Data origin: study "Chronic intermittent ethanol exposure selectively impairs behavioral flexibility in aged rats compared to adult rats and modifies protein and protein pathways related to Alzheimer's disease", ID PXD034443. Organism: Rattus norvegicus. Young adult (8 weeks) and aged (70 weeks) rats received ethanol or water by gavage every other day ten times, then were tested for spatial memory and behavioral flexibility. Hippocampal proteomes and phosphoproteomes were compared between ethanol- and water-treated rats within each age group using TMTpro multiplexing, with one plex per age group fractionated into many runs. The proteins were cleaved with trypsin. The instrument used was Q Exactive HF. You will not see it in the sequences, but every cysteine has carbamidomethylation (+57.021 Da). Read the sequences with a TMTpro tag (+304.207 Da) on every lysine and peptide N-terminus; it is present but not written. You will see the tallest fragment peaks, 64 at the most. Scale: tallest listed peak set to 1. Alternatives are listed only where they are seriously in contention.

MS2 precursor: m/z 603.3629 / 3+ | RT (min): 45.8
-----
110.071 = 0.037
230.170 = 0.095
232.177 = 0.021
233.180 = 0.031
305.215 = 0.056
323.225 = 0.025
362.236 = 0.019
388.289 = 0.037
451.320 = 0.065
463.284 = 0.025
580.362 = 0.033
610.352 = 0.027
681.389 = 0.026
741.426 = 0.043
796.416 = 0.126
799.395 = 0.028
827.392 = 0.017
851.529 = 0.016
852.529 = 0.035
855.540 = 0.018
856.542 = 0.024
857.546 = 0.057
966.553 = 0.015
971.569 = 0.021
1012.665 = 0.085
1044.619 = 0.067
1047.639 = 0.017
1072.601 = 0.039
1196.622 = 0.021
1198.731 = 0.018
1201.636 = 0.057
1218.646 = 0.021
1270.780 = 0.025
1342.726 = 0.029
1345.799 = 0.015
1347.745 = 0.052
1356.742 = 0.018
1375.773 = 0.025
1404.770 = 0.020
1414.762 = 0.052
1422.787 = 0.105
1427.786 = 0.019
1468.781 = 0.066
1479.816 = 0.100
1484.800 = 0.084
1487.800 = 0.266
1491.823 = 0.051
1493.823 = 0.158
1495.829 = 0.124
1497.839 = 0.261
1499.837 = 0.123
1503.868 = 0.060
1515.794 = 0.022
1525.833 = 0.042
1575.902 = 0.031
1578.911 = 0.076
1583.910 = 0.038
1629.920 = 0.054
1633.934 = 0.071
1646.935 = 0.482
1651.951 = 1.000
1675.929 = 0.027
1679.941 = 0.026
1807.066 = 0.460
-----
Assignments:
* 451.320 = y1 +K
* 580.362 = y2 +E
* 1012.665 = y3 +K
* 1198.731 = y5 +AD
* 1345.799 = y6 +F
* 362.236 = b1 +G
* 463.284 = b2 +T
* 610.352 = b3 +F
* 681.389 = b4 +A
* 796.416 = b5 +D
* 305.215 = intact tag
Peptide: GTFADKEK
Assignment confidence: 0.90
Next best: n/a
PTMs: only the fixed ones | Calculated monoisotopic mass: 1807.0661 Da | Error: +0.4 ppm | Share of listed intensity explained: 10% | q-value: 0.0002 | From protein: Small nuclear ribonucleoprotein polypeptide B2 (Snrpb2, A0ABK0KZ46) | Protein positions: 114-121 | Organism: Rattus norvegicus | Stretches of unproven order: none